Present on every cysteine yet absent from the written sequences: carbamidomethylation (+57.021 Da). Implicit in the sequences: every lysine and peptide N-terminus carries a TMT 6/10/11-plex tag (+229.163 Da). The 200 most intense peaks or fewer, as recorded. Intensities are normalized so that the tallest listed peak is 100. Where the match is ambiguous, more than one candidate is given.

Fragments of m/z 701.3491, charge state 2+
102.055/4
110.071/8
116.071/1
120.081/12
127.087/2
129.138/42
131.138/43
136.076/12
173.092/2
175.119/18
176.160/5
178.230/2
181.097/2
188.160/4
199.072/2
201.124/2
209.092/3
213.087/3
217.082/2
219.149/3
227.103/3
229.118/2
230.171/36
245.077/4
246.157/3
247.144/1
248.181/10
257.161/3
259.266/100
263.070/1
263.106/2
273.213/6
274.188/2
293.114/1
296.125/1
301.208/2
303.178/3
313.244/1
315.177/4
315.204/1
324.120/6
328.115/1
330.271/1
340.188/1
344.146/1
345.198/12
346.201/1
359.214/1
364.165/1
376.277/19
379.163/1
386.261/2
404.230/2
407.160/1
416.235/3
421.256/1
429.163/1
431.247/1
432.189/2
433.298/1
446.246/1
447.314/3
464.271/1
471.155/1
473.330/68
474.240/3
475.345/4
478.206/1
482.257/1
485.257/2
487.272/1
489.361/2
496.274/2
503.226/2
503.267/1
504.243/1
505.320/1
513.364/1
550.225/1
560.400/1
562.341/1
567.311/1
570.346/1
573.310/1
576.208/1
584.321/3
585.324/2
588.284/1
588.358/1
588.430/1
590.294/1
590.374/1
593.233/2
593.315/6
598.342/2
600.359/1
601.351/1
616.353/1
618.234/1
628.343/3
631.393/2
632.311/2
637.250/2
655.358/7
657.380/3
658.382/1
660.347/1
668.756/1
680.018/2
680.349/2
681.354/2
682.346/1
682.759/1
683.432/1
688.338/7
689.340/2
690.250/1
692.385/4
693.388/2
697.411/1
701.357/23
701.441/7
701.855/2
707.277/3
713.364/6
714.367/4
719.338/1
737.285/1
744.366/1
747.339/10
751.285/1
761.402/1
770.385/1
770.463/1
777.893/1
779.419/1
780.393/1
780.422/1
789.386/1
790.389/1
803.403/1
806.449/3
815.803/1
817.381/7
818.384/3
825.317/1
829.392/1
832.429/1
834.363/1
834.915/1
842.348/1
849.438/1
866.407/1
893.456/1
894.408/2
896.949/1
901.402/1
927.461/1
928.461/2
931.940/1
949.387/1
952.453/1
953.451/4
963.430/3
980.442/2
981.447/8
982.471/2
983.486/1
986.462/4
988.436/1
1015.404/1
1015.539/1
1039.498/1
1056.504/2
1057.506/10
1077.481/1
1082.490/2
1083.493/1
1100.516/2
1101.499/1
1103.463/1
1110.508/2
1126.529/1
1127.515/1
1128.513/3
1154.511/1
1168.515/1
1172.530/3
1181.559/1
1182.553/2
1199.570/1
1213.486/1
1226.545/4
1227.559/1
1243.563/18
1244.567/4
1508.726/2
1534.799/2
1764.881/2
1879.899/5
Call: ADSEDFSFVR (probable)
Formula: C59[13C]4H93N14[15N]O21
Explained intensity: 29%
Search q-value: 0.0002
Protein match: Cyclic-di-AMP phosphodiesterase PgpH (pgpH, P46344)
Peak assignments: 131.138 reporter; 129.138 reporter; 230.171 intact tag; 175.119 y(1); 120.081 immonium F; 747.339 b(5); 981.447 b(7); 655.358 y(5); 273.213 a(1); 986.462 y(8); 953.451 a(7); 102.055 immonium E; 257.161 y(2)-NH3; 416.235 b(2); 963.430 b(7)-H2O; 1128.513 b(8); 1110.508 b(8)-H2O; 274.188 y(2); 894.408 b(6); 301.208 b(1); 1100.516 a(8); 404.230 y(3)-NH3; 485.257 b(3)-H2O; 632.311 b(4); 1101.499 y(9); 421.256 y(3); 866.407 a(6); 770.385 y(6); 719.338 a(5); 503.267 b(3)
Likely also present: DEVDEYFVR (2+), giving 474.240 b(2); 573.310 b(3); 584.321 y(4); 688.338 b(4); 713.364 y(5); 817.381 b(5); 927.461 y(7); 980.442 b(6); 1056.504 y(8); 1127.515 b(7)

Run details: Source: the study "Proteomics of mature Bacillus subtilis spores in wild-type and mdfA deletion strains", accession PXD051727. Material from Bacillus subtilis PY79 was analysed. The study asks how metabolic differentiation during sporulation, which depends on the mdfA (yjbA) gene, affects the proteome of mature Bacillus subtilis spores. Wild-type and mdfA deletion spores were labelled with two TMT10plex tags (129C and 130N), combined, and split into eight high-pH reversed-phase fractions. Digestion was done with trypsin. Measurements were performed with Orbitrap Fusion as the instrument.